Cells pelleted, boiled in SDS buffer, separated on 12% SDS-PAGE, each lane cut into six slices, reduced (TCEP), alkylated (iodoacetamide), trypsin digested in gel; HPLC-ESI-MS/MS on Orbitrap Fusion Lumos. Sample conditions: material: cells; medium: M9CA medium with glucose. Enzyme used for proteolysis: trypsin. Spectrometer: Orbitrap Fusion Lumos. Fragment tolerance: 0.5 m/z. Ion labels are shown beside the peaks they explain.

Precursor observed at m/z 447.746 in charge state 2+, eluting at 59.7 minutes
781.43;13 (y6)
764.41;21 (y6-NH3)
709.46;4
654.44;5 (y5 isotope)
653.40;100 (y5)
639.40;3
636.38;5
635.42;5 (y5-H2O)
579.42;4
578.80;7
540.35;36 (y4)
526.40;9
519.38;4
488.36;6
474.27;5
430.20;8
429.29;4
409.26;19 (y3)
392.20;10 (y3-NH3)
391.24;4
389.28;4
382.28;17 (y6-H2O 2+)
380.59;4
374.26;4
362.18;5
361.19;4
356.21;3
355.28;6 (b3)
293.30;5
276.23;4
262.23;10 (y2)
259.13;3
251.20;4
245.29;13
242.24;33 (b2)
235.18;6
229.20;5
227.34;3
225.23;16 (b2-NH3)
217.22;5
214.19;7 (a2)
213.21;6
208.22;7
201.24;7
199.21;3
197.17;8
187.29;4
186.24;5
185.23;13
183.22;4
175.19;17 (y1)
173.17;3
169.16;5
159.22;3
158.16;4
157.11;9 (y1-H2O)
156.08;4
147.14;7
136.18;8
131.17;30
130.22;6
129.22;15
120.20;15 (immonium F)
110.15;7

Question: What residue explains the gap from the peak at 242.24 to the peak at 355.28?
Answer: The match is leucine or isoleucine (L/I): gap 113.04, residue mass 113.08.

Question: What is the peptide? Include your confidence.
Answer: LQLMFSR (99%)

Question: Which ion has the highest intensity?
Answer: For m/z 653.40, the assignment is y5: the last 5 residues (LMFSR), charge 1+.

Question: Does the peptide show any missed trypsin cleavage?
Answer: No, none.